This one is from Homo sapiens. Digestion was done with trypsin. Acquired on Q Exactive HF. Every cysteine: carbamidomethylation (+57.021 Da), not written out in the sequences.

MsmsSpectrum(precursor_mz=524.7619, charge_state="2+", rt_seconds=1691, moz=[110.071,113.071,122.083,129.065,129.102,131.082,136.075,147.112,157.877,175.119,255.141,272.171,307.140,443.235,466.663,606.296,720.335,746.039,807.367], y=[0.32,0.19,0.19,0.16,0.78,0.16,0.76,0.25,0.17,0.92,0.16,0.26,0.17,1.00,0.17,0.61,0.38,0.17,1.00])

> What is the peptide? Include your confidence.
AGLSNYGNPR (prob. 0.99)

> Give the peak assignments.
129.07 b2+; 136.08 Y immonium; 175.12 y1+; 255.14 y2-NH3+; 272.17 y2+; 443.24 y4+; 606.30 b6+; 720.34 y6+; 807.37 y7+

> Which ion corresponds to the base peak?
m/z: 807.367 | Ion: y7+ | Description: the last 7 residues (SNYGNPR), charge 1+